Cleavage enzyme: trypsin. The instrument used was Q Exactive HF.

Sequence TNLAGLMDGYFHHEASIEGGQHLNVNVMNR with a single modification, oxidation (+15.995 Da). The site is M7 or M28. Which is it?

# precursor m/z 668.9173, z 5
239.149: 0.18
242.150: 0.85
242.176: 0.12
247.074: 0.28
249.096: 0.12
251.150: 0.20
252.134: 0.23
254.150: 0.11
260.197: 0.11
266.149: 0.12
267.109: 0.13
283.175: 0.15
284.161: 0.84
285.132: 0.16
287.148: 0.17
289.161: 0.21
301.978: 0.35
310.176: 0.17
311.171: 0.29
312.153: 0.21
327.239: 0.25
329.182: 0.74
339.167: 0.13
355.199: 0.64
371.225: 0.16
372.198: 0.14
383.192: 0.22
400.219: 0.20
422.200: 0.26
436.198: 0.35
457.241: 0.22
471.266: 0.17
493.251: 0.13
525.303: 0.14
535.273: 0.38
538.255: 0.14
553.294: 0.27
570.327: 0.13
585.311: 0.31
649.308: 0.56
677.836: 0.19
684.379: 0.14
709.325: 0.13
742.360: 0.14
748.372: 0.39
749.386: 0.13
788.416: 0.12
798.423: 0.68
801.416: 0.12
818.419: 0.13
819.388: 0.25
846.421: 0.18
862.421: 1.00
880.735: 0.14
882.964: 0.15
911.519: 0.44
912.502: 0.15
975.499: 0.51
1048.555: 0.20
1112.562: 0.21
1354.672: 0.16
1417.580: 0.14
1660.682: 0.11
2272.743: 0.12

The site is M28, and the peptide is written TNLAGLMDGYFHHEASIEGGQHLNVNVM(ox)NR. Ion evidence (y5 at 649.308, y7 at 862.421 and y8 at 975.499) fits M28, not M7.

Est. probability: 99%
Annotated peaks: [(289.16, "y2"), (436.20, "y3"), (535.27, "y4"), (649.31, "y5"), (748.37, "y6"), (862.42, "y7"), (975.50, "y8"), (1112.56, "y9"), (1354.67, "y12"), (677.84, "y12(2+)"), (742.36, "y13(2+)"), (880.74, "y23(3+)"), (329.18, "b3"), (400.22, "b4"), (457.24, "b5"), (570.33, "b6"), (372.20, "y3-CH4SO"), (471.27, "y4-CH4SO"), (585.31, "y5-CH4SO"), (684.38, "y6-CH4SO"), (798.42, "y7-CH4SO"), (311.17, "b3-H2O"), (312.15, "b3-NH3"), (383.19, "b4-NH3"), (553.29, "b6-NH3"), (242.15, "internal LAG"), (493.25, "internal QHLN")]